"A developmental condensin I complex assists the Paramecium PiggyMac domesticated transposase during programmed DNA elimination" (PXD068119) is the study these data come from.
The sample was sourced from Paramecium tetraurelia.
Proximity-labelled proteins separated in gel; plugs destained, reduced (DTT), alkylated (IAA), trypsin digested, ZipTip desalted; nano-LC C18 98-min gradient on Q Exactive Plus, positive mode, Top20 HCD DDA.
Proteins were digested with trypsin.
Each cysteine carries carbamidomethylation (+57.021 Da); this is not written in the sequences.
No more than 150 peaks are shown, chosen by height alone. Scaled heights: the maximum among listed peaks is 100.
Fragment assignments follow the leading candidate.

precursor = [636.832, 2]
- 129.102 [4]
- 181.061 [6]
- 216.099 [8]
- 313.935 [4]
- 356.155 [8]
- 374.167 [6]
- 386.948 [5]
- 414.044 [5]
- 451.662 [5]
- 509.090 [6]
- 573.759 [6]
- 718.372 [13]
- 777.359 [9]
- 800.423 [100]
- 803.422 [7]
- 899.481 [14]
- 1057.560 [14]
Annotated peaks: y7 at 800.423, y10 at 1057.560, y8 at 899.481, b4-H2O at 356.155, b2 at 216.099, b4 at 374.167
Top candidate: SQSAVPTELANR (confidence 90%)
Mods: none
Chemical formula: C52H89N17O20
Monoisotopic mass: 1271.6470 Da
Bonds covered: 3 of 11
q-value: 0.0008
Protein match: lipid-A-disaccharide synthase (GSPATT00034709001, A0C364)
Order not fixed by the main ion series: S1-Q2, S3-A4, P6-R12